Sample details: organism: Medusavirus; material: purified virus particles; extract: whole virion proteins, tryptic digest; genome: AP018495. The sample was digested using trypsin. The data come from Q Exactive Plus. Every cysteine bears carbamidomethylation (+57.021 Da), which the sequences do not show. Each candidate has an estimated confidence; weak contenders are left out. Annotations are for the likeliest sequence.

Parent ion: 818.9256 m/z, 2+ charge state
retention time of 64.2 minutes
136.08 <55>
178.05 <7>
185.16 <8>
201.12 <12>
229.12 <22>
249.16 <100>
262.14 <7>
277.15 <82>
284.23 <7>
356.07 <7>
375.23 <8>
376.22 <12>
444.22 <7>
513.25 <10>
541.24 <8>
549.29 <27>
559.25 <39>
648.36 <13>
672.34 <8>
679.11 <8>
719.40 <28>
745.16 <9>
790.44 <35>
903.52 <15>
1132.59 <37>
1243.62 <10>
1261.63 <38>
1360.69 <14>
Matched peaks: 136.08 immonium Y, 201.12 VT internal, 229.12 VE internal, 249.16 a2, 262.14 y2, 277.15 b2, 376.22 b3, 549.29 y5, 648.36 y6, 672.34 y13-NH3++, 719.40 y7, 790.44 y8, 903.52 y9, 1132.59 y11, 1243.62 y12-H2O, 1261.63 y12, 1360.69 y13
Suggested sequence: YLVENDLAAVTSVDK
Estimated confidence: 99%
Competing matches: nothing close
Modifications: none
Elemental formula: C72H117N17O26
Calculated monoisotopic mass: 1635.8356 Da
Error: +0.7 ppm
Share of listed intensity explained: 81%
Backbone bonds with an ion: 9 of 14
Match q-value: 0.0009
Precursor neutral mass: 1635.837 Da